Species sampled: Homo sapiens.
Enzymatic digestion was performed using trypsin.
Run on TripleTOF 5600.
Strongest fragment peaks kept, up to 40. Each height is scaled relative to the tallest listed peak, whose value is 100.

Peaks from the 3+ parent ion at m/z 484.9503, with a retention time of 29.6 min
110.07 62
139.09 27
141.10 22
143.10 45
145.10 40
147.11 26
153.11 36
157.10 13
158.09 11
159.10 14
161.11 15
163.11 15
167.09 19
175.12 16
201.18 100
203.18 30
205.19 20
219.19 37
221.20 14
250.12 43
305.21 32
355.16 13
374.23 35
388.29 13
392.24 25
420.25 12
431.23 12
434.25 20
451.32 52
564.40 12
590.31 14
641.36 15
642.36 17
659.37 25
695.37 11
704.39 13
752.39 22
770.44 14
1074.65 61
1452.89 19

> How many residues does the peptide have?
It contains 8 residues.

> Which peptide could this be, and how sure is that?
(itraq8)-EFGGGHIK(itraq8) [very strong]

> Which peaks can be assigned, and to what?
110.07 → imm. H
305.21 → cleaved tag
434.25 → b1
451.32 → y1
564.40 → y2
695.37 → b4
752.39 → b5

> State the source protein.
Twinfilin-1 (TWF1, Q12792), residues 111 to 118 (other genes whose proteins hold it: 1).